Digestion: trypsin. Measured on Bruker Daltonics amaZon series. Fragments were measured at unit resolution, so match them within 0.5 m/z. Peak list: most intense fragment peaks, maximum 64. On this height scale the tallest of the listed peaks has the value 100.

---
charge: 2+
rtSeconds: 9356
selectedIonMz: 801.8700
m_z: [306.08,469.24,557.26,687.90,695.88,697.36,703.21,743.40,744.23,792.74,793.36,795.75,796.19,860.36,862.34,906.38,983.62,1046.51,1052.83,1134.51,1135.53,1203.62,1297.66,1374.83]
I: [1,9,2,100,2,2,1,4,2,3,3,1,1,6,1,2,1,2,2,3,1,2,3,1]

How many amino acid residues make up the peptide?
Length: 12 residues.

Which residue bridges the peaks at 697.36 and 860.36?
That is a gap of 163.00, so it matches tyrosine (Y) (residue mass 163.06).

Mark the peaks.
469.24 = y(3); 557.26 = b(5); 687.90 = y(10)^2; 697.36 = y(5); 743.40 = b(6); 744.23 = b(6) M+1; 792.74 = prec-H2O^2; 860.36 = y(6); 906.38 = b(7); 1134.51 = b(9); 1135.53 = b(9) M+1; 1297.66 = b(10)

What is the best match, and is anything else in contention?
DIPC[Carbamidomethyl]AWYDIYMR
Confidence in the match: 99%